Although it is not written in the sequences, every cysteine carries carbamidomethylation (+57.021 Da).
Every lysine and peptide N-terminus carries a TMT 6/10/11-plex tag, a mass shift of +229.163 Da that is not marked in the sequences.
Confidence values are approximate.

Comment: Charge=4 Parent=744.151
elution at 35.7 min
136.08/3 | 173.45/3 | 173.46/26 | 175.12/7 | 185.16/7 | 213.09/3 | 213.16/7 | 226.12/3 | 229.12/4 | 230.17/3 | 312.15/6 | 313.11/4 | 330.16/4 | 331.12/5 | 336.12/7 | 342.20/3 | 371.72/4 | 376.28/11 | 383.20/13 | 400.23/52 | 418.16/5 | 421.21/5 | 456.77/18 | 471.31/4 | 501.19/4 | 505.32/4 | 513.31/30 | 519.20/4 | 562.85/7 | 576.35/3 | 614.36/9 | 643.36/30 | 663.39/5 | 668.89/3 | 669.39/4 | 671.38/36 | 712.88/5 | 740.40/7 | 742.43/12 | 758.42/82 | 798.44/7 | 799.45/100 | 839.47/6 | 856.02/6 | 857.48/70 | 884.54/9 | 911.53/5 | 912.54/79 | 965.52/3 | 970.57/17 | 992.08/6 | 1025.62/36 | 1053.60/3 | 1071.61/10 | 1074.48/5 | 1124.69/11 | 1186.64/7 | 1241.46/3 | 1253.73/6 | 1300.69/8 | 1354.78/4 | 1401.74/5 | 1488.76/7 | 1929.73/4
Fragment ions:
175.12 y1
400.23 y3
513.31 y4
614.36 y5
671.38 y6
758.42 y7
857.48 y8
970.57 y9
1071.61 y10
1186.64 y11
1300.69 y12
1401.74 y13
1488.76 y14
471.31 b3
643.36 b5
742.43 b6
799.45 b7
912.54 b8
1025.62 b9
1124.69 b10
1253.73 b11
1354.78 b12
383.20 y3-NH3
740.40 y7-H2O
839.47 y8-H2O
1053.60 y10-H2O
884.54 a8
185.16 internal LV-CO
213.16 internal LV
226.12 internal PQ
229.12 internal VE
312.15 internal VET-H2O
313.11 internal TND-H2O
330.16 internal VET
331.12 internal TND
342.20 internal LVE
418.16 internal STND
230.17 cleaved tag
Interpretation: GAIGDVGILVETMSTNDTIVSGTLPQR - 99%
Modifications: only the fixed ones; Elemental formula: C124[13C]4H218N33[15N]O44S; Explained intensity: 82%; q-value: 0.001; Protein: Fatty acid synthase (FASN, P49327); Protein positions: 2061-2087; Precursor neutral mass: 2972.575 Da; Order taken from the database: G1-I3, G4-D5, P25-Q26

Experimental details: This sample is of Homo sapiens origin. The sample: material: sperm from semen; clinical group: normal. The digest was prepared with trypsin. Mass spectrometer: Orbitrap Fusion. Fragmentation method: HCD.